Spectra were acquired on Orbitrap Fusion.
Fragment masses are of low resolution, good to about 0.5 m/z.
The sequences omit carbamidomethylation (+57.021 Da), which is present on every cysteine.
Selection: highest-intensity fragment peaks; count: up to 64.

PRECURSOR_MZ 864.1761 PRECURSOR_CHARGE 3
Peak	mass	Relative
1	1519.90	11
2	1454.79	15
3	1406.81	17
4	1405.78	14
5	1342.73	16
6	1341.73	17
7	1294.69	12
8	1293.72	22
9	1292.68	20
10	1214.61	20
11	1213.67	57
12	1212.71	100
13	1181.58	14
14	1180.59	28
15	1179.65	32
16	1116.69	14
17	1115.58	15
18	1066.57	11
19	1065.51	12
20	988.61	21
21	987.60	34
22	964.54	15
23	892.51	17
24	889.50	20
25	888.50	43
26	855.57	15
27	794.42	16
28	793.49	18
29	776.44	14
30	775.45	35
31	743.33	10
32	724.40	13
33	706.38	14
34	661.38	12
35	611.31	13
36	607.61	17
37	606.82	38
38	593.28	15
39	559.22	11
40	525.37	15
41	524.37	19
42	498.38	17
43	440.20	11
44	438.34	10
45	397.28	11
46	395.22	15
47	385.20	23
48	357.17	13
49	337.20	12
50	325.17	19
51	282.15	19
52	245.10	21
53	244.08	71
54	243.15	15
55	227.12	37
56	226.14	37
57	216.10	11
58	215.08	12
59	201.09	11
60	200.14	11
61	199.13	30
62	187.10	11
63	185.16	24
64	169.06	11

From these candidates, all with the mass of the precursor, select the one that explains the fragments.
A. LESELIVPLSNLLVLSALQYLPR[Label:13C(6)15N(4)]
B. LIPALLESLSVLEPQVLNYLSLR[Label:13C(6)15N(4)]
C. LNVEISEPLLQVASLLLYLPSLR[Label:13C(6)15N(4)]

B - LIPALLESLSVLEPQVLNYLSLR[Label:13C(6)15N(4)]. Counting the matched b and y ions gives 6 for A, 14 for B and 4 for C.

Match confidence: very high, 99%
Peak identities: y1 185.16, y3 385.20, y4 498.38, y5 661.38, y6 775.45, y7 888.50, y8 987.60, y9 1115.58, y10 1212.71, y10^2 606.82, y11 1341.73, y12 1454.79, b4 395.22, b15-18^2 793.49, a2 199.13, y6 iso1 776.44, y7 iso1 889.50, y8 iso1 988.61, y10 iso1 1213.67, y11 iso1 1342.73